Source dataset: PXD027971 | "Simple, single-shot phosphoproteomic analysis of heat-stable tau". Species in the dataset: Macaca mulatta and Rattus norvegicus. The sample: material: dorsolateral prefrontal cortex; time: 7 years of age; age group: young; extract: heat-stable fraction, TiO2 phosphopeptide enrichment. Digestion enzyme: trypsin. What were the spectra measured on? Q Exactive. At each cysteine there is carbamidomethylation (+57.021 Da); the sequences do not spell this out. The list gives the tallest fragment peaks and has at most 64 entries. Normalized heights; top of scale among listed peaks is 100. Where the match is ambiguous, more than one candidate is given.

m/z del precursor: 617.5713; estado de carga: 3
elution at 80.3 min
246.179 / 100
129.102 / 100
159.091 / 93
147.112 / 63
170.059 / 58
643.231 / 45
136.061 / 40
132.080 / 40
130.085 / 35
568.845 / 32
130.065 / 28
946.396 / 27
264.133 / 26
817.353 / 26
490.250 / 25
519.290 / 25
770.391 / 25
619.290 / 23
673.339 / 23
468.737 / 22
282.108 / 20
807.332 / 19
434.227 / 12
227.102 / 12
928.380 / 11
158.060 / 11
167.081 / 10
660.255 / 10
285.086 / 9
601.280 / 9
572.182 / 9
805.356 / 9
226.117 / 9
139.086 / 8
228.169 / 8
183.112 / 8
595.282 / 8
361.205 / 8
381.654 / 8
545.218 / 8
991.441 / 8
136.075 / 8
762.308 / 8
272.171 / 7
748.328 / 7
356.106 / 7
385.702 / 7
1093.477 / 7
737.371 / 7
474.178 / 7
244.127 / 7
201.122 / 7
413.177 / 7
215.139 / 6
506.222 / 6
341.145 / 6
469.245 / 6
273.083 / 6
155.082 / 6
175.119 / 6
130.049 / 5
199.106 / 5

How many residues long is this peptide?
Its length is 14 residues.

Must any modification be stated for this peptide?
Yes, the peptide bears phosphorylation on S8.

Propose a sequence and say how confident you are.
WDKDDFES[Phospho]EEEDVK [high, 99%]

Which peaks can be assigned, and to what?
147.112 [y1 +K], 246.179 [y2 +V], 361.205 [y3 +D], 490.250 [y4 +E], 619.290 [y5 +E], 748.328 [y6 +E], 660.255 [b5], 807.332 [b6 +F], 129.102 [y1-H2O], 130.085 [y1-NH3], 228.169 [y2-H2O], 601.280 [y5-H2O], 817.353 [y7-H3PO4], 946.396 [y8-H3PO4], 1093.477 [y9-H3PO4], 413.177 [b3-NH3], 643.231 [b5-NH3], 244.127 [int DK], 474.178 [int DKDD], 506.222 [int KDDF], 159.091 [Imm-W]

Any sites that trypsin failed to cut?
1 missed: after K3.